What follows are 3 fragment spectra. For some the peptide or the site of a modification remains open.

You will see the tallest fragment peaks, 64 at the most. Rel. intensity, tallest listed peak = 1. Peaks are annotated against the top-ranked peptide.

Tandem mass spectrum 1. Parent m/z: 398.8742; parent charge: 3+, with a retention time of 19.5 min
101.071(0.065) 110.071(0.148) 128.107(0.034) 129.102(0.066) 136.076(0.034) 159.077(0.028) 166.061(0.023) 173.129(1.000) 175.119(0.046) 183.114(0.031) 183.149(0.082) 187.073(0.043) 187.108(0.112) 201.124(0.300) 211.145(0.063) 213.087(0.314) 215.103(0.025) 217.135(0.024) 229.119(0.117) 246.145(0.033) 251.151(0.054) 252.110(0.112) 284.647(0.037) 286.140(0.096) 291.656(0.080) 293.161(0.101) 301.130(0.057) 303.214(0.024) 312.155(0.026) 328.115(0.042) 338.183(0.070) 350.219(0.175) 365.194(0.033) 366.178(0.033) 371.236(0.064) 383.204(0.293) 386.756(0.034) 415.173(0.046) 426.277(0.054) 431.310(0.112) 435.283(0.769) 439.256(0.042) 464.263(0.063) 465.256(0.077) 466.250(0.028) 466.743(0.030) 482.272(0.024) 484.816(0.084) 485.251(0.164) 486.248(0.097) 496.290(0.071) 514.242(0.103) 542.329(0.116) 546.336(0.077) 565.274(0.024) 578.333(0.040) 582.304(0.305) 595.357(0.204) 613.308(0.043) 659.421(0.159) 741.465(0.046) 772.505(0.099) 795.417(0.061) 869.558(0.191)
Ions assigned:
imm H	110.071
imm Y	136.076
y1	175.119
y4 2+	291.656
y2	338.183
y7 2+	466.743
y3	485.251
a4	486.248
b4	514.242
y4-NH3	565.274
y4	582.304
b5	613.308
y6	795.417
Putative peptide: VYHNVPFYR
Match confidence: very strong, 99%
PTMs: none | Monoisotopic mass: 1193.5982 Da | Cleavages seen: 7 of 8 | Protein's organism: Methanococcus maripaludis | Stretches of unproven order: V1-Y2
Apparently also in the isolation window: IDVPLIDKRK, 3+, precursor 399.58. Ions: b2 229.119, y2 303.214, y3 431.310, y4 546.336, y5 659.421, y6 772.505, y7 869.558

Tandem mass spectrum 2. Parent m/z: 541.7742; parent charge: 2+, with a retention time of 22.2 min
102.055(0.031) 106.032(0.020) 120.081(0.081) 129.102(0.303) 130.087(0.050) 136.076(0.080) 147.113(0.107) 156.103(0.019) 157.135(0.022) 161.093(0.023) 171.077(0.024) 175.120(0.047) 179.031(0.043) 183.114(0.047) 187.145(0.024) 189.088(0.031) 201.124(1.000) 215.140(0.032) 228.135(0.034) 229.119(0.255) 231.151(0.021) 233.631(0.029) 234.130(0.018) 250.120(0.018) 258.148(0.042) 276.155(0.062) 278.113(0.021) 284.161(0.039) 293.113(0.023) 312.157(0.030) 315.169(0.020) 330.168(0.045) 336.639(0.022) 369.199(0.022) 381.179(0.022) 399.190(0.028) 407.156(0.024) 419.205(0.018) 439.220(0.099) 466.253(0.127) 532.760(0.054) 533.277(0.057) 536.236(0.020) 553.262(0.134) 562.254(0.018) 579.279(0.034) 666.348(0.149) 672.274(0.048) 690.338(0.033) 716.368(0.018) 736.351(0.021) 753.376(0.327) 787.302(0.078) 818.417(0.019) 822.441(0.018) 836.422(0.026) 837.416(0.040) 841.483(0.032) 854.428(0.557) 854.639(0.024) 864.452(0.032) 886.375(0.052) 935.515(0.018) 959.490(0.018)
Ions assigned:
imm E	102.055
y1-H2O	129.102
y1-NH3	130.087
imm Y	136.076
y1	147.113
int(TS-CO)	161.093
int(TS-H2O)	171.077
int(LT-CO)	187.145
int(TS)	189.088
a2	201.124
int(LT)	215.140
int(LN)	228.135
b2	229.119
int(NY-CO)	250.120
y2-H2O	258.148
y2	276.155
int(NY)	278.113
int(YE)	293.113
b3-H2O	312.157
int(SLN)	315.169
b3	330.168
b4-H2O	399.190
int(NYE)	407.156
y7-NH3 2+	419.205
y3	439.220
y4-NH3	536.236
y4	553.262
y5	666.348
y6-NH3	736.351
y6	753.376
y7-H2O	836.422
y7	854.428
Putative peptide: DLTSLNYEK
Match confidence: very strong, 99%
PTMs: none | Monoisotopic mass: 1081.5292 Da | Cleavages seen: 7 of 8 | Protein's organism: Methanococcus maripaludis | Stretches of unproven order: D1-L2

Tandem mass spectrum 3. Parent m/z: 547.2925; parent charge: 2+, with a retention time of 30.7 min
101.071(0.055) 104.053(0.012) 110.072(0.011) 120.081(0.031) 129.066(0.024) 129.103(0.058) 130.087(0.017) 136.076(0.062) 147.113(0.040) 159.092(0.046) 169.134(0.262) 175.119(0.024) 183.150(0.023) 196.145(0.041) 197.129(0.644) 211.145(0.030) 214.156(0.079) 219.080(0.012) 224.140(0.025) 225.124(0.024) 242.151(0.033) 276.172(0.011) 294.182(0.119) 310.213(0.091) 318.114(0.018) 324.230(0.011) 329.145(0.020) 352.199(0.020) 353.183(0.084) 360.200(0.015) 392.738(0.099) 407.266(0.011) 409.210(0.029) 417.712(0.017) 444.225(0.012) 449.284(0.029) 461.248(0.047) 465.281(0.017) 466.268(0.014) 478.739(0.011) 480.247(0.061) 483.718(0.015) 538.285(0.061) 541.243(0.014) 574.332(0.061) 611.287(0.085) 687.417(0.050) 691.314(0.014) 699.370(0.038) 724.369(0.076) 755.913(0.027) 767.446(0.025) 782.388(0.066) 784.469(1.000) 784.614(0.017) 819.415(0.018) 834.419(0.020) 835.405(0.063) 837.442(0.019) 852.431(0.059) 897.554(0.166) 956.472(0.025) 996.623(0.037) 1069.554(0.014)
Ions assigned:
a1	101.071
imm M	104.053
imm F	120.081
y1-H2O	129.103
y1-NH3	130.087
y1	147.113
a2	214.156
b2-H2O	224.140
b2-NH3	225.124
b2	242.151
y2-H2O	276.172
y2	294.182
int(MAD)	318.114
b3-H2O	352.199
b3-NH3	353.183
y3	409.210
y7-H2O 2+	417.712
b4-H2O	465.281
b4-NH3	466.268
y4	480.247
prec-H2O 2+	538.285
y5	611.287
y6	724.369
b7-H2O	782.388
y7-H2O	834.419
y7-NH3	835.405
y7	852.431
Putative peptide: QIQLMADFK
Match confidence: weak, 50%
Competing matches: QLQLMADFK - weak, 50%
I/L variants: identical fragment masses.

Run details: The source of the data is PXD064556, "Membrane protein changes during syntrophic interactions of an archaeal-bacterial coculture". The study covers Nitratidesulfovibrio vulgaris str. Hildenborough and Methanococcus maripaludis S2. Sample conditions: treatment: monoculture; material: whole cells; medium: CCMA medium, anaerobic, 37 °C; time: stationary phase. The enzyme used for digestion was trypsin. Precursors were fragmented using HCD; instrument: Orbitrap Exploris 480.